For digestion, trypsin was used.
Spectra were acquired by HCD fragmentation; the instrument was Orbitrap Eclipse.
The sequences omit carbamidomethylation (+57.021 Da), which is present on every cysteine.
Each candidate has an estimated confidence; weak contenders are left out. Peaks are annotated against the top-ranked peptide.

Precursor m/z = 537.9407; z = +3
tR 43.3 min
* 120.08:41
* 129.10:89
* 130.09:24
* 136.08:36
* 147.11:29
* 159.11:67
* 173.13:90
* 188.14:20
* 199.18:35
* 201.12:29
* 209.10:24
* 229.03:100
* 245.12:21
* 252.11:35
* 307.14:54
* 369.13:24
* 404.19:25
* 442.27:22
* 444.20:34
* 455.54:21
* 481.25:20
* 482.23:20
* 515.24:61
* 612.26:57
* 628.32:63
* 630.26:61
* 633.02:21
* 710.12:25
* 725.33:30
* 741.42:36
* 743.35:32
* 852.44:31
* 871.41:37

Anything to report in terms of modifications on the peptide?
None to report.

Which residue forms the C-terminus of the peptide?
It is lysine (K).

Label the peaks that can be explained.
147.11 is y1 +K, 307.14 is y2 +C, 444.20 is y3 +H, 515.24 is y4 +A, 628.32 is y5 +L, 741.42 is y6 +I, 252.11 is b2 +NH, 630.26 is b5 +QYS, 743.35 is b6 +L, 871.41 is b7 +Q, 129.10 is y1-H2O, 130.09 is y1-NH3, 852.44 is y7-NH3, 612.26 is b5-H2O, 725.33 is b6-H2O, 173.13 is internal SL-CO, 201.12 is internal SL, 209.10 is internal AH, 136.08 is Y immonium

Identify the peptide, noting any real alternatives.
NHQYSLQILAHCK
Probability: 98%
Competing matches: nothing close

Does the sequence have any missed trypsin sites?
It has none.